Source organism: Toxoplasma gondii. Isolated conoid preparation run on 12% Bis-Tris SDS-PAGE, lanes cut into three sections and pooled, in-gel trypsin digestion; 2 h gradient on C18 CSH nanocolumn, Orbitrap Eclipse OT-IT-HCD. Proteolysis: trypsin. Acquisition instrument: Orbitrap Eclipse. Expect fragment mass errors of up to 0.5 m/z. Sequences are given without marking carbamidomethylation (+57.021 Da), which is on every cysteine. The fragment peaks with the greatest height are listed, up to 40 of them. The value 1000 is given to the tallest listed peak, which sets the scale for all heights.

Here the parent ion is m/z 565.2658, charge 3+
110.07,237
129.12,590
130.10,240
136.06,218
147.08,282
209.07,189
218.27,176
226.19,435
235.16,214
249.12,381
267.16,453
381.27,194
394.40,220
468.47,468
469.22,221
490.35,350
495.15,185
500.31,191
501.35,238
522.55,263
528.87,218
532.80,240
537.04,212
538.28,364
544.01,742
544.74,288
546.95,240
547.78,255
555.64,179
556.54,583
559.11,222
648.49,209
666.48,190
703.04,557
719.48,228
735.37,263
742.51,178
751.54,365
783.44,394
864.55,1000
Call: KPHAM(ox)PHTM(ox)SYYAK, probability 99%
Modified residues: oxidation on M5 and oxidation on M9; Formula: C75H112N20O21S2; Bonds covered: 7 of 13; From protein: Phosphate carrier, putative (TGME49_278990, A0A125YTR3); Residues: 175-188; Species: Toxoplasma gondii
Marked peaks:
110.07,237 imm. H
129.12,590 y1-H2O
130.10,240 ?
136.06,218 imm. Y
147.08,282 y1
209.07,189 ?
218.27,176 y2
226.19,435 b2
235.16,214 ?
249.12,381 ?
267.16,453 ?
381.27,194 y3
394.40,220 ?
468.47,468 ?
469.22,221 ?
490.35,350 y12 3+
495.15,185 ?
500.31,191 ?
501.35,238 ?
522.55,263 ?
528.87,218 ?
532.80,240 ?
537.04,212 ?
538.28,364 ?
544.01,742 y4
544.74,288 ?
546.95,240 ?
547.78,255 ?
555.64,179 ?
556.54,583 ?
559.11,222 ?
648.49,209 b11-H2O 2+
666.48,190 y11 2+
703.04,557 ?
719.48,228 ?
735.37,263 ?
742.51,178 ?
751.54,365 ?
783.44,394 y13 2+
864.55,1000 ?